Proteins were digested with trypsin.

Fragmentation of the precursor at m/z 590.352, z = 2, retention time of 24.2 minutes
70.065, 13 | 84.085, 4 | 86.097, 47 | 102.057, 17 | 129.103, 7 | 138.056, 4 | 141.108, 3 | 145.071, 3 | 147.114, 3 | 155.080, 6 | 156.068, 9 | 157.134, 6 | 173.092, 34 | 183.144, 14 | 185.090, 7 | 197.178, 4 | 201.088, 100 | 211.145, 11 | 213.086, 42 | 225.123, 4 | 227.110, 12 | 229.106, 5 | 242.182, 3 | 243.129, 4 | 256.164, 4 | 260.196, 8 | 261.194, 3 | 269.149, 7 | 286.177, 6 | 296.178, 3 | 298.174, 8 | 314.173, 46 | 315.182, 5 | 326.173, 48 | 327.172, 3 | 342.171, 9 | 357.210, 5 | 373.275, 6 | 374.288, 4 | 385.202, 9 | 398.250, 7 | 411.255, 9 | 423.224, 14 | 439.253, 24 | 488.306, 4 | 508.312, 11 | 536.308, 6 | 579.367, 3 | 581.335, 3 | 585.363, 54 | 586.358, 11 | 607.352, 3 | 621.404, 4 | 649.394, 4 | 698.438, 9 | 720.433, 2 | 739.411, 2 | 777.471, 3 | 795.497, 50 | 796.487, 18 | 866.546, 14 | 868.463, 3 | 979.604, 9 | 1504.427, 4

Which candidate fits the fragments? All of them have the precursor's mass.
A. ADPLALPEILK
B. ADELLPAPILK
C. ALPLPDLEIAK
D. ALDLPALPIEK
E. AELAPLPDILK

Best fit: E

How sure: 99%
Marked peaks:
ion	m/z
b2	201.088
y5	585.363
y7	795.497
internal-LPD	326.173
immonium L/I	86.097
b3	314.173
internal-PD	213.086
a2	173.092
internal-LPDI	439.253
immonium E	102.057
internal-PLPD	423.224
y8	866.546
immonium P	70.065
internal-PL	211.145
y5 isotope	586.358
b4	385.202
y6	698.438
y9	979.604
y2	260.196
y7++	398.250
y1-H2O	129.103
internal-PD-CO	185.090
a3	286.177
internal-PLPDI	536.308
y3	373.275
a4	357.210
b3 isotope	315.182
internal-EL-H2O	225.123
internal-PLPDIL	649.394
internal-EL	243.129
y4	488.306
internal-LPD isotope	327.172
y7-H2O	777.471
y1	147.114
y2-H2O	242.182
prec-H2O++	581.335